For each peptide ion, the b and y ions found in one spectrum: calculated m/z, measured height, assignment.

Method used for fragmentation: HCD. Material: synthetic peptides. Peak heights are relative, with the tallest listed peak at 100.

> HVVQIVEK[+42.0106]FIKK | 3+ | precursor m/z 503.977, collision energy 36
147.11:21% y1
232.63:12% b4(2+)
237.13:40% b2
275.21:25% y2
336.20:24% b3
388.29:10% y3
464.26:100% b4
467.29:3% y7(2+)
535.36:20% y4
577.35:65% b5
676.41:7% b6
705.47:22% y5
805.46:8% b7
834.51:52% y6
933.58:28% y7
975.56:3% b8
1046.66:7% y8

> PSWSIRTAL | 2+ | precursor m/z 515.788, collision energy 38
132.10:8% y1
185.09:19% b2
203.14:2% y2
364.20:1% b6(2+)
371.17:1% b3
460.29:8% y4
573.37:12% y5
660.40:52% y6
846.48:61% y7
899.47:1% b8
933.52:100% y8

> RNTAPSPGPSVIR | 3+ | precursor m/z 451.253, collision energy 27
175.12:5% y1
222.12:11% b4(2+)
270.65:8% b5(2+)
271.15:3% b2
286.18:43% y5(2+)
288.20:3% y2
314.16:4% b6(2+)
362.69:1% b7(2+)
363.22:100% y7(2+)
372.20:12% b3
387.27:5% y3
391.20:4% b8(2+)
406.73:1% y8(2+)
443.24:78% b4
455.26:3% y9(2+)
474.30:14% y4
571.36:59% y5
627.32:92% b6
628.38:60% y6
725.43:52% y7
781.40:14% b8
812.46:7% y8
909.52:4% y9

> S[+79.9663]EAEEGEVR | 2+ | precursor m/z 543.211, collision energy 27
175.12:6% y1
274.19:9% y2
297.05:10% b2
359.67:2% y6(2+)
368.09:13% b3
395.19:6% y7(2+)
403.23:5% y3
460.25:44% y4
497.13:3% b4
589.29:50% y5
718.34:100% y6
789.37:43% y7
918.42:4% y8

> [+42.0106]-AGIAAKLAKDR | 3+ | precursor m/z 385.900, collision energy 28
171.08:3% b2
175.12:10% y1
284.16:4% b3
290.15:3% y2
301.68:2% y5(2+)
355.20:1% b4
365.73:17% y6(2+)
401.25:19% y7(2+)
418.24:7% y3
436.77:100% y8(2+)
489.28:25% y4
493.31:10% y9(2+)
521.82:79% y10(2+)
602.36:33% y5
730.46:12% y6
801.49:6% y7
872.53:6% y8

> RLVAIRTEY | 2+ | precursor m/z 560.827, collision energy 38
182.08:62% y1
270.19:8% b2
355.25:64% b6(2+)
369.26:18% b3
405.77:12% b7(2+)
412.17:9% y3
440.30:84% b4
470.29:68% b8(2+)
553.38:81% b5
568.27:11% y4
681.36:10% y5
752.39:56% y6
851.46:100% y7
964.55:92% y8